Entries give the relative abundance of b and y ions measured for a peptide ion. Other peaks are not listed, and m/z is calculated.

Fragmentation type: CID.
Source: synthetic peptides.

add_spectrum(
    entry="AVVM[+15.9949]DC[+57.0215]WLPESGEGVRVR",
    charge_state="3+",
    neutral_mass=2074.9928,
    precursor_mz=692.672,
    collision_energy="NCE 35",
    ions=[(265.182, 3, "y4^2"), (270.181, 44, "b3"), (274.187, 7, "y2"), (293.693, 14, "y5^2"), (358.214, 18, "y6^2"), (417.217, 52, "b4"), (430.241, 41, "y8^2"), (430.288, 41, "y3"), (494.762, 15, "y9^2"), (529.357, 17, "y4"), (532.244, 45, "b5"), (543.289, 334, "y10^2"), (586.378, 29, "y5"), (599.831, 133, "y11^2"), (715.421, 26, "y6"), (772.442, 18, "y7"), (772.886, 338, "y13^2"), (830.399, 888, "y14^2"), (859.474, 59, "y8"), (878.354, 37, "b7"), (901.914, 56, "b16^2"), (903.917, 1000, "y15^2"), (951.448, 25, "b17^2"), (953.451, 925, "y16^2"), (988.517, 4, "y9"), (991.438, 61, "b8"), (1085.570, 10, "y10"), (1088.490, 4, "b9"), (1217.533, 2, "b10"), (1304.565, 1, "b11"), (1384.733, 1, "y12"), (1490.629, 1, "b13"), (1544.764, 1, "y13")]
)

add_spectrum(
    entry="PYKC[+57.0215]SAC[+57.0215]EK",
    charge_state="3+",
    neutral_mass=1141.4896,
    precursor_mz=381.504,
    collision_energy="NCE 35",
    ions=[(147.113, 82, "y1"), (195.113, 26, "b3^2"), (254.115, 16, "y4^2"), (261.123, 107, "b2"), (275.128, 95, "b4^2"), (276.155, 46, "y2"), (297.631, 19, "y5^2"), (318.644, 55, "b5^2"), (354.163, 136, "b6^2"), (389.218, 47, "b3"), (434.178, 86, "b7^2"), (436.186, 214, "y3"), (441.694, 268, "y7^2"), (498.699, 132, "b8^2"), (507.223, 299, "y4"), (523.226, 1000, "y8^2"), (549.249, 14, "b4"), (594.255, 85, "y5"), (636.281, 2, "b5"), (707.318, 10, "b6"), (754.286, 104, "y6"), (867.349, 4, "b7"), (882.381, 1, "y7")]
)

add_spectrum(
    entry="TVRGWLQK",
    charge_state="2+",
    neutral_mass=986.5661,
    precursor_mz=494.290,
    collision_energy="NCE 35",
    ions=[(147.113, 67, "y1"), (201.123, 23, "b2"), (275.171, 73, "y2"), (300.666, 11, "b5^2"), (316.182, 3, "y5^2"), (357.208, 142, "b6^2"), (357.224, 142, "b3"), (388.255, 57, "y3"), (394.232, 34, "y6^2"), (414.246, 13, "b4"), (421.238, 64, "b7^2"), (443.767, 24, "y7^2"), (574.335, 19, "y4"), (600.325, 226, "b5"), (631.356, 83, "y5"), (713.409, 899, "b6"), (787.457, 69, "y6"), (841.468, 1000, "b7")]
)

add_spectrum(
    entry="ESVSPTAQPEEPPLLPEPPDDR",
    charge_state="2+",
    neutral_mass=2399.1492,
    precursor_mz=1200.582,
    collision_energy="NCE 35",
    ions=[(403.182, 7, "b4"), (405.173, 13, "y3"), (500.235, 2, "b5"), (502.226, 8, "y4"), (599.278, 222, "y5"), (601.283, 5, "b6"), (623.327, 14, "y11^2"), (672.320, 55, "b7"), (687.849, 4, "y12^2"), (728.321, 17, "y6"), (800.378, 69, "b8"), (800.896, 69, "y14^2"), (825.374, 625, "y7"), (864.926, 10, "y15^2"), (897.431, 5, "b9"), (900.444, 8, "y16^2"), (938.458, 255, "y8"), (950.968, 7, "y17^2"), (999.494, 562, "y18^2"), (1043.010, 253, "y19^2"), (1051.542, 16, "y9"), (1092.545, 61, "y20^2"), (1148.595, 60, "y10"), (1155.516, 100, "b11"), (1245.647, 788, "y11"), (1252.569, 2, "b12"), (1349.622, 4, "b13"), (1374.690, 88, "y12"), (1462.706, 27, "b14"), (1575.790, 38, "b15"), (1600.785, 1000, "y14"), (1728.844, 230, "y15"), (1799.881, 43, "y16"), (1801.885, 30, "b17"), (1898.938, 4, "b18"), (1900.929, 14, "y17"), (1997.981, 34, "y18")]
)

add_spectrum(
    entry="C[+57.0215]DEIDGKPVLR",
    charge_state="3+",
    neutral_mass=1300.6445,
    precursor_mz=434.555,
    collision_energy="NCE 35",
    ions=[(175.119, 61, "y1"), (194.139, 1, "y3^2"), (242.666, 239, "y4^2"), (276.065, 94, "b2"), (288.203, 49, "y2"), (306.713, 22, "y5^2"), (335.224, 880, "y6^2"), (387.271, 80, "y3"), (392.737, 232, "y7^2"), (405.107, 206, "b3"), (409.671, 73, "b7^2"), (449.279, 133, "y8^2"), (458.197, 23, "b8^2"), (484.324, 1000, "y4"), (513.801, 291, "y9^2"), (518.192, 110, "b4"), (564.274, 64, "b10^2"), (571.314, 219, "y10^2"), (612.419, 17, "y5"), (633.218, 327, "b5"), (669.441, 15, "y6"), (690.240, 21, "b6"), (784.468, 13, "y7"), (818.335, 11, "b7")]
)

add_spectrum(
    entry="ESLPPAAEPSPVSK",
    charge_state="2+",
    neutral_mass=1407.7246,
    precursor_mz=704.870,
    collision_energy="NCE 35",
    ions=[(217.082, 2, "b2"), (234.145, 5, "y2"), (330.166, 6, "b3"), (333.213, 1, "y3"), (427.219, 10, "b4"), (430.266, 12, "y4"), (517.298, 2, "y5"), (524.271, 1, "b5"), (540.290, 1000, "y11^2"), (595.309, 12, "b6"), (596.832, 74, "y12^2"), (614.351, 84, "y6"), (640.348, 3, "y13^2"), (666.346, 29, "b7"), (743.393, 82, "y7"), (795.388, 31, "b8"), (814.430, 50, "y8"), (885.468, 6, "y9"), (892.441, 1, "b9"), (979.473, 6, "b10"), (982.520, 56, "y10"), (1076.526, 1, "b11"), (1079.573, 96, "y11"), (1175.594, 6, "b12"), (1192.657, 2, "y12"), (1262.626, 4, "b13")]
)

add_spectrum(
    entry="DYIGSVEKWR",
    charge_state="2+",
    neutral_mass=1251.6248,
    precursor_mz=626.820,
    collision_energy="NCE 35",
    ions=[(175.119, 3, "y1"), (279.098, 217, "b2"), (359.206, 14, "y5^2"), (361.198, 112, "y2"), (392.182, 34, "b3"), (402.722, 47, "y6^2"), (431.233, 213, "y7^2"), (449.203, 31, "b4"), (487.775, 612, "y8^2"), (489.293, 202, "y3"), (536.235, 19, "b5"), (539.764, 8, "b9^2"), (569.306, 1000, "y9^2"), (618.336, 403, "y4"), (635.304, 9, "b6"), (717.404, 147, "y5"), (764.346, 30, "b7"), (804.436, 186, "y6"), (861.458, 940, "y7"), (892.441, 10, "b8"), (974.542, 157, "y8"), (1078.520, 50, "b9"), (1137.605, 1, "y9")]
)

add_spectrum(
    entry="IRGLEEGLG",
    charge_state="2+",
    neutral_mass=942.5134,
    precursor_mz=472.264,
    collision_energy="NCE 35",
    ions=[(189.123, 19, "y2"), (246.145, 19, "y3"), (270.192, 14, "b2"), (285.174, 1, "b5^2"), (327.214, 5, "b3"), (349.695, 7, "b6^2"), (375.187, 30, "y4"), (378.206, 67, "b7^2"), (434.748, 1000, "b8^2"), (440.298, 28, "b4"), (504.230, 14, "y5"), (569.341, 73, "b5"), (617.314, 1, "y6"), (674.336, 13, "y7"), (698.383, 83, "b6"), (755.405, 222, "b7"), (830.437, 1, "y8"), (868.489, 3, "b8")]
)

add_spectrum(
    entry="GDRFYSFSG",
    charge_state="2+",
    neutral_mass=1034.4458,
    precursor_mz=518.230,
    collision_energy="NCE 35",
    ions=[(163.071, 182, "y2"), (173.056, 4, "b2"), (310.140, 90, "y3"), (320.148, 4, "b5^2"), (329.157, 33, "b3"), (397.172, 141, "y4"), (432.206, 5, "y7^2"), (437.198, 122, "b7^2"), (476.225, 42, "b4"), (480.714, 1000, "b8^2"), (489.719, 25, "y8^2"), (560.235, 37, "y5"), (639.289, 289, "b5"), (707.304, 23, "y6"), (726.321, 185, "b6"), (863.405, 7, "y7"), (873.389, 867, "b7"), (960.421, 5, "b8")]
)

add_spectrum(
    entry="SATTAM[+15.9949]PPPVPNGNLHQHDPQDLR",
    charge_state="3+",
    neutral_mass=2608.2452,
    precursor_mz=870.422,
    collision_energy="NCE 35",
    ions=[(260.124, 25, "b3"), (266.148, 6, "y4^2"), (288.203, 344, "y2"), (314.674, 24, "y5^2"), (361.172, 36, "b4"), (372.188, 37, "y6^2"), (403.230, 30, "y3"), (432.209, 150, "b5"), (440.717, 19, "y7^2"), (531.289, 10, "y4"), (573.276, 83, "y9^2"), (579.244, 720, "b6"), (628.341, 730, "y5"), (676.297, 94, "b7"), (715.350, 144, "y12^2"), (743.368, 326, "y6"), (772.372, 101, "y13^2"), (773.350, 132, "b8"), (801.391, 89, "b16^2"), (820.898, 548, "y14^2"), (865.420, 7, "b17^2"), (870.403, 16, "b9"), (870.432, 16, "y15^2"), (880.427, 91, "y7"), (918.959, 310, "y16^2"), (933.949, 44, "b18^2"), (967.485, 1000, "y17^2"), (969.471, 120, "b10"), (991.463, 420, "b19^2"), (1008.486, 82, "y8"), (1039.989, 21, "b20^2"), (1066.524, 34, "b11"), (1104.019, 60, "b21^2"), (1125.048, 451, "y20^2"), (1145.545, 23, "y9"), (1175.572, 98, "y21^2"), (1180.567, 9, "b12"), (1218.074, 57, "b23^2"), (1226.095, 22, "y22^2"), (1258.629, 14, "y10"), (1261.614, 5, "y23^2"), (1351.631, 11, "b14"), (1372.672, 17, "y11"), (1464.715, 26, "b15")]
)